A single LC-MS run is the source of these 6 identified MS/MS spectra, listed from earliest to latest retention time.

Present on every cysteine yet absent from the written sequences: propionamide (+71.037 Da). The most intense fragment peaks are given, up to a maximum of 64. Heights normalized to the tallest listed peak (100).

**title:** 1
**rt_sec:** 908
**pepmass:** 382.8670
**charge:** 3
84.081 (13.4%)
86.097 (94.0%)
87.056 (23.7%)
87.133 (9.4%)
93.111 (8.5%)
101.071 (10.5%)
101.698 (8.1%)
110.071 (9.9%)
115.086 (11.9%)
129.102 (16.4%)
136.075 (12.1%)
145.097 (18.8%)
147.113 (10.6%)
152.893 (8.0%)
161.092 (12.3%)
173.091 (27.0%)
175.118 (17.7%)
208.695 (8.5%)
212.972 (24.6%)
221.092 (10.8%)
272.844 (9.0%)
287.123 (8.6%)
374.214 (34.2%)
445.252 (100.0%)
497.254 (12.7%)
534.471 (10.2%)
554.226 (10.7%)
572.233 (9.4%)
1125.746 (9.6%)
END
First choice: TASTNNIAQAR
Confidence: 0.90
From protein: Guanine nucleotide-binding protein G(I)/G(S)/G(O) subunit gamma-12 (GNG12, Q28024); Measured neutral mass: 1145.579 Da
Identified fragments:
445.252,y(4)
86.097,imm. L/I
374.214,y(3)
173.091,b(2)
87.056,imm. N
145.097,a(2)
175.118,y(1)
101.071,imm. Q
572.233,b(6)-17

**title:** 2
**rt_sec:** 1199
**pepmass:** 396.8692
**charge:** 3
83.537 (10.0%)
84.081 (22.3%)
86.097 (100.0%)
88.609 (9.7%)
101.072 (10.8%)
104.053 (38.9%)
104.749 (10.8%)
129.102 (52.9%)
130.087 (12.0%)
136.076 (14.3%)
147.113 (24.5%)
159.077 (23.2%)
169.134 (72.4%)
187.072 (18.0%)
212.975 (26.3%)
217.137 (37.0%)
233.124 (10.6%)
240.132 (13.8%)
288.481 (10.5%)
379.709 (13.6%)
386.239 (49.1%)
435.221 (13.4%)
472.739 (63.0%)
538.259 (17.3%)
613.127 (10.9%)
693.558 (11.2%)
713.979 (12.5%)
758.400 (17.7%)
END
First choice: LMGEDEKPAAK
Confidence: 0.99
Measured neutral mass: 1187.586 Da
Identified fragments:
86.097,imm. L/I
472.739,y(9)^2
129.102,y(1)-18
386.239,y(4)
104.053,imm. M
217.137,a(2)
147.113,y(1)
159.077,internal GE-28
84.081,imm. K-17
187.072,internal GE
758.400,y(7)
538.259,y(10)^2
240.132,internal PAA
379.709,y(7)^2
435.221,y(8)-18^2
130.087,y(1)-17

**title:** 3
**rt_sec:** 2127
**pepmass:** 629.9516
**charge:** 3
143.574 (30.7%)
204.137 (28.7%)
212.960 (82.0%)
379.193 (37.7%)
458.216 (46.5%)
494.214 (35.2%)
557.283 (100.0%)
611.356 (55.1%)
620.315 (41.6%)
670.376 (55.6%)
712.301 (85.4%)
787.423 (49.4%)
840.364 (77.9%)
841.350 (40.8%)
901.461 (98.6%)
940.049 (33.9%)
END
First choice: GRPM[+15.9949]VISSGM[+15.9949]QSMDTMK
Confidence: 0.90
From protein: N-acetylneuraminate-9-phosphate synthase (NANS, Q1RMX7); Measured neutral mass: 1886.833 Da
Identified fragments:
557.283,b(5)
901.461,b(9)
712.301,y(6)
840.364,y(7)
670.376,b(6)
458.216,b(4)

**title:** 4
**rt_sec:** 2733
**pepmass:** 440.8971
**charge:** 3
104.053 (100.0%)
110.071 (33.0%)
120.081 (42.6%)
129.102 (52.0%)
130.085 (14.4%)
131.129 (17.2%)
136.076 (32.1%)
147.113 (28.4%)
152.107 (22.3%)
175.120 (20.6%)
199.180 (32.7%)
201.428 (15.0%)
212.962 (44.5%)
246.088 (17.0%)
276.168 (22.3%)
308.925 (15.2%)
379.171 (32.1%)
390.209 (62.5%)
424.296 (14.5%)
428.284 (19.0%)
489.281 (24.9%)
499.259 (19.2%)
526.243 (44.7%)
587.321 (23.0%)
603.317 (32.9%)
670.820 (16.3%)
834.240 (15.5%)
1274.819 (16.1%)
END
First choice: KVDLMMNVNTR
Confidence: 0.99
From protein: Hydroxysteroid dehydrogenase-like protein 2 (HSDL2, A4FUZ6); Measured neutral mass: 1319.669 Da
Identified fragments:
104.053,imm. M
390.209,y(3)
603.317,y(5)
489.281,y(4)
587.321,b(5)
276.168,y(2)
175.120,y(1)

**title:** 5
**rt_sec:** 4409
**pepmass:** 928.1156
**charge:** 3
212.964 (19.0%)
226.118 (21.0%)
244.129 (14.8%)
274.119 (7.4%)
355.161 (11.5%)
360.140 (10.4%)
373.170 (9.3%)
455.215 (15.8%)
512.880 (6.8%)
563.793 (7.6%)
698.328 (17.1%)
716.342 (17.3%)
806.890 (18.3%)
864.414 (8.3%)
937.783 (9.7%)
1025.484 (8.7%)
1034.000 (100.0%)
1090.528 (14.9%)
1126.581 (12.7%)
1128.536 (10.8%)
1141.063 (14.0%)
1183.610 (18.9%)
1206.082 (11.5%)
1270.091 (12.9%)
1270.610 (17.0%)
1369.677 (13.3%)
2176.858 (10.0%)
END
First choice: DKEETLPLEDGWWGPGVRPTAGEDK
Confidence: 0.90
From protein: Epoxide hydrolase 1 (EPHX1, A0A3Q1M9R4); Measured neutral mass: 2781.325 Da
Identified fragments:
1034.000,y(19)^2
226.118,b(2)-18
1183.610,y(12)
806.890,y(15)^2
716.342,b(6)
698.328,b(6)-18
455.215,internal PLED
1090.528,y(20)^2
244.129,b(2)
1141.063,y(21)^2
1369.677,y(13)
1270.091,y(23)^2
1126.581,y(11)
355.161,b(3)-18
360.140,internal EET
373.170,b(3)
1025.484,y(19)-17^2
864.414,y(16)^2
563.793,y(11)^2

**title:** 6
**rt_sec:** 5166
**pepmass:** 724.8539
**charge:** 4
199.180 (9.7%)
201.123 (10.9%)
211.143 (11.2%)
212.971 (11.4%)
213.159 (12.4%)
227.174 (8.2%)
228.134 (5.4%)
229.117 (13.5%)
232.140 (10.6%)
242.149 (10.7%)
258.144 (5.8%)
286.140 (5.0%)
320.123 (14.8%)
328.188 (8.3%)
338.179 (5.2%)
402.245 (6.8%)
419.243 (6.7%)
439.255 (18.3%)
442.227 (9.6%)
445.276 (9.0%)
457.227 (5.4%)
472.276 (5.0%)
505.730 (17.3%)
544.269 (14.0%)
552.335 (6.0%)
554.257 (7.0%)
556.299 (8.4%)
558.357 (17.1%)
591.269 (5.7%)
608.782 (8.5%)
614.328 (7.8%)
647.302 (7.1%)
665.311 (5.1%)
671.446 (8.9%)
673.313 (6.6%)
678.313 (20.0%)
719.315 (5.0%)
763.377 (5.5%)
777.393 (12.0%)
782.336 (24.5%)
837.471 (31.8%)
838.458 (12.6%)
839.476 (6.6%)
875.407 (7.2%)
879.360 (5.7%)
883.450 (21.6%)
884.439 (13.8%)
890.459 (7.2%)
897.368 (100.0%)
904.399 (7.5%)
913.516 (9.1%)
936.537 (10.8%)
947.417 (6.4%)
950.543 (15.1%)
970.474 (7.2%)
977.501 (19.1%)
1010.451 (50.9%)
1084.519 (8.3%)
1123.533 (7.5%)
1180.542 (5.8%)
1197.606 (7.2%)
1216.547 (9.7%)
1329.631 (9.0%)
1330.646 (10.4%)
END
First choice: LQGTHYSVQSDIWSM[+15.9949]GLSLVEM[+15.9949]AVGR
Confidence: 0.90
Measured neutral mass: 2895.386 Da
Identified fragments:
678.313,y(6)
977.501,y(9)
777.393,y(7)
242.149,b(2)
232.140,y(2)
1216.547,b(11)
1329.631,b(12)
608.782,b(11)^2
1084.519,b(10)-17
614.328,y(6)-64
890.459,y(8)
875.407,b(15)^2
402.245,y(4)
Probable second peptide in the scan: DGFVDIVEVLNSPLEGPDQK/3 at m/z 724.36, with b(3) 320.123, y(5) 544.269, b(6) 647.302, y(6) 673.313, y(8) 883.450, y(11) 1197.606

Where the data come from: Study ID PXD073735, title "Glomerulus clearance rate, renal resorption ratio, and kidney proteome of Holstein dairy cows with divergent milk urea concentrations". organism=Bos taurus. The sample: strain: German Holstein; material: kidney cortex and medulla; medium: total mixed ration, 15% crude protein. Protein digestion was performed with trypsin. Mass spectrometer used: Q Exactive HF.